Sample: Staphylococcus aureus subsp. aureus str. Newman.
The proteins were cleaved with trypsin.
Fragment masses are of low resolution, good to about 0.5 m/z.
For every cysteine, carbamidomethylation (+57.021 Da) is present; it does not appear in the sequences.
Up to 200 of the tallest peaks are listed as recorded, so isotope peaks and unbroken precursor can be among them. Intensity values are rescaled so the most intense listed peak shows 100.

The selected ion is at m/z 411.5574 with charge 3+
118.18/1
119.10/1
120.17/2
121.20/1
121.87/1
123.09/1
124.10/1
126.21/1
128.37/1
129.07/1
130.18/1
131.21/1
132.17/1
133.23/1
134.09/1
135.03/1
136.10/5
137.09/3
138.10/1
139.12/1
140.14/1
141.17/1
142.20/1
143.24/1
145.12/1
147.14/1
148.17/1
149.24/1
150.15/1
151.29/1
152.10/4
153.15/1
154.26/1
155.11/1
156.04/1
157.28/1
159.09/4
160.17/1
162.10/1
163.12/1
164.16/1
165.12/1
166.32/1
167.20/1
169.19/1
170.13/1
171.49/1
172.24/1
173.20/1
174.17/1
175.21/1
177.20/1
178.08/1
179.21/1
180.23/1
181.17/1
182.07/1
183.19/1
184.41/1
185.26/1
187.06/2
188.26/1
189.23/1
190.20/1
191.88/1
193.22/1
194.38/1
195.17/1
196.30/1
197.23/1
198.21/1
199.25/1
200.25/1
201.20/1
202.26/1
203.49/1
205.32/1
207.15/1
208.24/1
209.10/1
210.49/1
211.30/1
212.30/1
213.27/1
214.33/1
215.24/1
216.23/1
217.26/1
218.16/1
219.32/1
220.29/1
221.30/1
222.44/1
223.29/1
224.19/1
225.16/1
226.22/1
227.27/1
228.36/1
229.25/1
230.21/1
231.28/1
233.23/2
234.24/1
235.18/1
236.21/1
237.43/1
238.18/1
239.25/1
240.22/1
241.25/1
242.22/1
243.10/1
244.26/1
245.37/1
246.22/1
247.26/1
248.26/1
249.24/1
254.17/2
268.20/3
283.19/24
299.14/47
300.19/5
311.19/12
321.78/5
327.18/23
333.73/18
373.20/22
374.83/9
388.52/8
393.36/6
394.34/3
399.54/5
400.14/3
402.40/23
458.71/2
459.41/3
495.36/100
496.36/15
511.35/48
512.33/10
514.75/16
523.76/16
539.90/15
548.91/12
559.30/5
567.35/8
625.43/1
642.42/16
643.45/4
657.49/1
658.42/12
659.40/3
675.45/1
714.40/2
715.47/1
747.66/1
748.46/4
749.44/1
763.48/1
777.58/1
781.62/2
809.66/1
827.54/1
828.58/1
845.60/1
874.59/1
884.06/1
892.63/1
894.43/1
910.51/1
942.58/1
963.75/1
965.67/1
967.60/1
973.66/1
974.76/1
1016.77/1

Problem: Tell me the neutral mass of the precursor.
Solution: It is 1231.650 Da, since (m/z − 1.00728) × 3 gives that value.

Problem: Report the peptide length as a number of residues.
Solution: 10 residues long.

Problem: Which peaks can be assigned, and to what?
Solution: 159.09: a2; 187.06: b2; 333.73: y5^2; 373.20: y9^3; 459.41: y7^2; 514.75: y8-H2O^2; 523.76: y8^2; 539.90: b9^2; 559.30: y9^2; 567.35: b5; 714.40: b6; 715.47: b6 iso1

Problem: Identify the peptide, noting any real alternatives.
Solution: DAEK[Label:13C(6)15N(2)]DFLK[Label:13C(6)15N(2)]DK[Label:13C(6)15N(2)]
Estimated confidence: 99%